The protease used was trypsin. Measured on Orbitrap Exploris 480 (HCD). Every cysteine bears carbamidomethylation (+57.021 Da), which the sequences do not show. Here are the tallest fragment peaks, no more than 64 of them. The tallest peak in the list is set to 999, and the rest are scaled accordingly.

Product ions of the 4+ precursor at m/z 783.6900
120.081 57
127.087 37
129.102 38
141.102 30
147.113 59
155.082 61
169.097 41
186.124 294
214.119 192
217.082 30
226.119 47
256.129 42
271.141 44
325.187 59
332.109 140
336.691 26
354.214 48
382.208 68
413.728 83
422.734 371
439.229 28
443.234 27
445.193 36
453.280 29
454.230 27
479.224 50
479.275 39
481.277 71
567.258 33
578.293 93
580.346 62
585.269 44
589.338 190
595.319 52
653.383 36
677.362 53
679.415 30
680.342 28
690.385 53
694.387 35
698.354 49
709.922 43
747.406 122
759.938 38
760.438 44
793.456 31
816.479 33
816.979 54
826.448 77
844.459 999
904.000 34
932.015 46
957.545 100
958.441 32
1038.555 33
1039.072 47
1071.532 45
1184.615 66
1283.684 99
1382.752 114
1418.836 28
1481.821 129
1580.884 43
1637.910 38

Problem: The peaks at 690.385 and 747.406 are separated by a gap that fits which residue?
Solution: Between the peaks lies a gap of 57.021, matching glycine (G), for which the residue mass is 57.021.

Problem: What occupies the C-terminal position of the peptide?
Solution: Lysine, written K.

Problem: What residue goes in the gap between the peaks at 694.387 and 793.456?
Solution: The gap is 99.069, which matches valine (V), residue mass 99.068.

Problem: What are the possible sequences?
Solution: NVGPAGVVVVIIREDLITDDVLPGTPTMLK, probability 99%

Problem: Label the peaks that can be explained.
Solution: 844.459 -> y(8), 422.734 -> y(8)²⁺, 186.124 -> a(2), 214.119 -> b(2), 589.338 -> y(5), 332.109 -> int(TDD), 747.406 -> y(7), 957.545 -> y(9), 578.293 -> b(7)-NH3, 413.728 -> y(8)-H2O²⁺, 826.448 -> y(8)-H2O, 155.082 -> int(GP), 147.113 -> y(1), 325.187 -> int(VGPA), 816.979 -> b(16)²⁺ M+1, 677.362 -> b(8)-NH3, 690.385 -> y(6), 595.319 -> b(7), 479.224 -> b(6)-NH3, 226.119 -> int(GPA), 760.438 -> b(15)²⁺ M+1, 271.141 -> b(3), 585.269 -> int(PGTPTM), 256.129 -> int(PGT), 169.097 -> int(PA), 479.275 -> y(9)²⁺, 759.938 -> b(15)²⁺, 129.102 -> y(1)-H2O, 127.087 -> int(GP-CO), 445.193 -> int(ITDD), 694.387 -> b(8), 816.479 -> b(16)²⁺, 793.456 -> b(9), 141.102 -> int(PA-CO), 217.082 -> int(TD), 439.229 -> b(5), 443.234 -> int(PTML), 454.230 -> int(PGTPT), 336.691 -> y(6)-H2O²⁺

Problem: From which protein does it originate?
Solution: Phosphoserine aminotransferase (serC, A0A857DEW4), residues 196 to 225.

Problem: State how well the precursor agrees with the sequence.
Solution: By calculation the m/z is 783.6901, which means an error of -0.1 ppm.